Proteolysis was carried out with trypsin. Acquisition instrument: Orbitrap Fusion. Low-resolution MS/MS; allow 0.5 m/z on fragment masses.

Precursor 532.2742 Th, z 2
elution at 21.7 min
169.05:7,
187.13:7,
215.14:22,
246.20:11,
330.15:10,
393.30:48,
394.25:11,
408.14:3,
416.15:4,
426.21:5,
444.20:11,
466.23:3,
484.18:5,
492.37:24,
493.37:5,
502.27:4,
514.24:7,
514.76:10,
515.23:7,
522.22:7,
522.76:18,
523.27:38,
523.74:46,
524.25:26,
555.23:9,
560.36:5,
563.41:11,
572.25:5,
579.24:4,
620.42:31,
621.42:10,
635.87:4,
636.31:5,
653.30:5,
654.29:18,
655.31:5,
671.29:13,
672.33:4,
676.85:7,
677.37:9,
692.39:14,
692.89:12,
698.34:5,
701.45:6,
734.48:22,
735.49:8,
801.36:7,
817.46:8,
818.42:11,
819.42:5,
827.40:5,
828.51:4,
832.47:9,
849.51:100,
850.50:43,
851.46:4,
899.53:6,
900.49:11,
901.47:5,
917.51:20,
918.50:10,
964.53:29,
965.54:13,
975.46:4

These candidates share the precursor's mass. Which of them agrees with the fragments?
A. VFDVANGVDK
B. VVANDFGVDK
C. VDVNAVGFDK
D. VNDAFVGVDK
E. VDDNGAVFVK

Best fit: E

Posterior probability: 99%
Fragment ions: a2 = 187.13, b2 = 215.14, y2 = 246.20, b3 = 330.15, y3 = 393.30, y3 13C = 394.25, b4-H2O = 426.21, b4 = 444.20, b5-NH3 = 484.18, y4 = 492.37, y4 13C = 493.37, prec-H2O²⁺ = 523.74, b6-NH3 = 555.23, y5 = 563.41, b6 = 572.25, y6 = 620.42, y6 13C = 621.42, b7-H2O = 653.30, b7-NH3 = 654.29, b7-NH3 13C = 655.31, b7 = 671.29, b7 13C = 672.33, y7 = 734.48, y7 13C = 735.49, b8-NH3 = 801.36, b8 = 818.42, b8 13C = 819.42, y8-NH3 = 832.47, y8 = 849.51, y8 13C = 850.50, b9-H2O = 899.53, b9-NH3 = 900.49, b9-NH3 13C = 901.47, b9 = 917.51, b9 13C = 918.50, y9 = 964.53, y9 13C = 965.54